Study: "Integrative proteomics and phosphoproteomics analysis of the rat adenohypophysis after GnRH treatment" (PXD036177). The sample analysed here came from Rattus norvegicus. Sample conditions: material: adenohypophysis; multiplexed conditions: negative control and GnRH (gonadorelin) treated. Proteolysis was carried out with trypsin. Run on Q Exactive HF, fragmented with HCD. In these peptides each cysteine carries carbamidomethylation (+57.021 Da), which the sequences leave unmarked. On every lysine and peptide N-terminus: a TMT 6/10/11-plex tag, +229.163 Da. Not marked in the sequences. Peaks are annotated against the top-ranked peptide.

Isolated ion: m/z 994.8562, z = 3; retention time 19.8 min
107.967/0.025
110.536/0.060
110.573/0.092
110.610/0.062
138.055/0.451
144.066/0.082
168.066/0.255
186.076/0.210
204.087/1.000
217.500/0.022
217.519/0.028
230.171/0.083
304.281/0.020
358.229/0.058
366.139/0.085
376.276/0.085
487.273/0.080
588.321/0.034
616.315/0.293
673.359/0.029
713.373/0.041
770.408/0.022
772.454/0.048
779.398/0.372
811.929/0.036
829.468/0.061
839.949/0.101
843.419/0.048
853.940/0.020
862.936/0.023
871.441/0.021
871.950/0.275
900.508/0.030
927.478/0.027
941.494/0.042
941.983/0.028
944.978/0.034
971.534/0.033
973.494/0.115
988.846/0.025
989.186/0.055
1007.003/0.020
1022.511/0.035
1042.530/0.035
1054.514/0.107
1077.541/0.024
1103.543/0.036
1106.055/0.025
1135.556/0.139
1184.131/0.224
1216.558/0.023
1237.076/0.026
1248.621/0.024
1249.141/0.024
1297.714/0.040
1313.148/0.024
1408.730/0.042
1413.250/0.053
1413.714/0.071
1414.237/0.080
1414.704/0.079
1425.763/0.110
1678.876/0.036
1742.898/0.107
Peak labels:
y1 376.276
y5 772.454
y6 829.468
y7 900.508
y8 971.534
y12 1297.714
y13 1425.763
y22++ 1184.131
y23++ 1248.621
y24++ 1313.148
b1 358.229
b2 487.273
b3 616.315
b4 713.373
b10++ 673.359
b12++ 779.398
b13++ 843.419
b15++ 927.478
b19++ 1077.541
b20++ 1106.055
y13-NH3 1408.730
a3 588.321
precursor-H2O+++ 988.846
precursor-NH3+++ 989.186
cleaved tag 230.171
Match: QEEPPPGPQRPDQPASAAAGPGNQK
Estimated probability: 99%
Runners-up: n/a
PTMs: only the fixed ones | Formula: C122[13C]8H206N36[15N]2O42 | Monoisotopic mass: 2981.5361 Da | Precursor error: +3.6 ppm | Intensity explained: 32% | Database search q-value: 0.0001 | Protein match: RCG51149 (Trir, A6IY38) | Protein's organism: Rattus norvegicus | Neutral mass: 2981.547 Da | Residues the ladder does not order: P5-R10, P11-D12, P14-A15, S16-A17, P21-Q24